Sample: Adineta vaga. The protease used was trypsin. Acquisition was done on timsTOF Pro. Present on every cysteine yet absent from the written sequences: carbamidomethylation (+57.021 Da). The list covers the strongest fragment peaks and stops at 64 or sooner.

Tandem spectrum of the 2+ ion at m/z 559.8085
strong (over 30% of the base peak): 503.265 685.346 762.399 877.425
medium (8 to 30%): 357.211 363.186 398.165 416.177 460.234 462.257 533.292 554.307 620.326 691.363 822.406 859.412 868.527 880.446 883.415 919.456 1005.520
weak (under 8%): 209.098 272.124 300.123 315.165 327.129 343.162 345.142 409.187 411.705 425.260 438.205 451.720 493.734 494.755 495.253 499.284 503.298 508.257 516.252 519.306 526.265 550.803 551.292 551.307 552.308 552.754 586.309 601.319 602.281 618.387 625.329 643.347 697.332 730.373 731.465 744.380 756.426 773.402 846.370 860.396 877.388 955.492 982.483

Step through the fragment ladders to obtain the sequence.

The neutral mass of the precursor (m/z 559.8085, 2+) is 1117.602 Da.

y series, reading in from the C-terminus, initial value water plus a proton (19.018):
y ion 363.186: +344.168 = an unresolved gap
y ion 462.257: +99.071 = V
y ion 533.292: +71.035 = A
y ion 620.326: +87.034 = S
y ion 691.363: +71.037 = A
y ion 762.399: +71.036 = A
y ion 877.425: +115.026 = D
y ion 1005.520: +128.095 = K
Going from the last y ion to the whole peptide (MH+): 113.09 = L/I

b series, reading in from the N-terminus, initial value a proton (1.007):
b ion 357.211: +356.204 = an unresolved gap
b ion 499.284: +142.073 = a mass that would fit A + A
b ion 756.426: +257.142 = perhaps E + K, or R + T (order unknown)
Step from the final b ion to the whole peptide (MH+ - H2O): 344.17 = an unresolved gap

Combined: LKDAASAV<344.168>. These steps give only the mass of each gap. I and L are not distinguished.

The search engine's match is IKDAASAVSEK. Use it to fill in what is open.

344.168 Da is SEK, whose residues add up to 344.170.
Peptide mass: 1117.598 Da (calculated).

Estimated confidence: near certain
Annotated peaks: 877.43 is y9; 503.27 is y10²⁺; 762.40 is y8; 691.36 is y7; 620.33 is y6; 1005.52 is y10; 363.19 is y3; 859.41 is y9-H2O; 533.29 is y5; 462.26 is y4; 357.21 is b3; 499.28 is b5; 315.17 is internal-KDA; 345.14 is internal-DAAS; 494.76 is y10-NH3²⁺; 551.31 is precursor-H2O²⁺ 13C; 550.80 is precursor-H2O²⁺; 551.29 is precursor-NH3²⁺; 756.43 is b8; 860.40 is y9-NH3; 744.38 is y8-H2O